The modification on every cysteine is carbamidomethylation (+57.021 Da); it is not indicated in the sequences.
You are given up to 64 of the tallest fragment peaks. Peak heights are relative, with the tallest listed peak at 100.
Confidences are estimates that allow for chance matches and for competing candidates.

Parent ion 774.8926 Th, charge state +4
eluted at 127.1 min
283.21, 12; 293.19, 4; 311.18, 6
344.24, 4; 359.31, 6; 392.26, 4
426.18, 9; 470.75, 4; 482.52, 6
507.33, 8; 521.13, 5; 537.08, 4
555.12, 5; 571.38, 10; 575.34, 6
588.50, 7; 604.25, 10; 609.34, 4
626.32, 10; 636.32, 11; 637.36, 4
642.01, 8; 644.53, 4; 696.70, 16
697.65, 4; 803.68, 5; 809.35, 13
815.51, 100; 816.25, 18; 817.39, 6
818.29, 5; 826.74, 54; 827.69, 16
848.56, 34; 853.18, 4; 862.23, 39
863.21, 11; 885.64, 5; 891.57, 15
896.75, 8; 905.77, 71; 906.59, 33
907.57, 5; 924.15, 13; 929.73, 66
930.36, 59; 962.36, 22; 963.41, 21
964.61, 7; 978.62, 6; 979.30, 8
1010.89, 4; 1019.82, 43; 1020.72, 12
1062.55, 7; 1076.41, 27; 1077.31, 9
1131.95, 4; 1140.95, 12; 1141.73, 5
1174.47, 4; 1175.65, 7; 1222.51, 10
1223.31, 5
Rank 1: YFDEVYEIDLSALEPHLVGPHTPDLAR
Assignment confidence: 99%
Modifications: none
Calculated mass: 3095.5240 Da
Mass error: +5.6 ppm
Share of listed intensity explained: 63%
Bonds covered: 16 of 26
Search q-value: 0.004
Measured neutral mass: 3095.541 Da
Order not fixed by the main ion series: Y1-F2, L13-H16, V18-P20, H21-T22, P23-D24, L25-R27
Annotation:
mz,ion
283.21,a(2)
293.19,b(2)-H2O
311.18,b(2)
359.31,y(3)
426.18,b(3)
555.12,b(4)
571.38,y(5)
588.50,y(11)^2
604.25,y(17)^3
626.32,a(5)
636.32,b(5)-H2O
637.36,b(5)-H2O M+1
809.35,y(7)
815.51,y(22)^3
826.74,y(15)^2
848.56,y(23)^3
862.23,y(16)^2
896.75,y(17)-H2O^2
905.77,y(17)^2
929.73,y(25)^3
962.36,y(18)^2
1019.82,y(19)^2
1062.55,y(10)
1076.41,y(20)^2
1140.95,y(21)^2
1174.47,b(9)
1175.65,y(11)
1222.51,y(22)^2

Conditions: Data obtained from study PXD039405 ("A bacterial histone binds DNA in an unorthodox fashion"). Sample details: organism: Bdellovibrio bacteriovorus; material: cells; extract: sucrose gradient top fraction (soluble cytosolic proteins); method: LTQ Orbitrap Velos, CID, 120 min stepped gradient. Enzyme used for proteolysis: trypsin. Fragmentation type: CID. Fragment masses are of low resolution, good to about 0.5 m/z.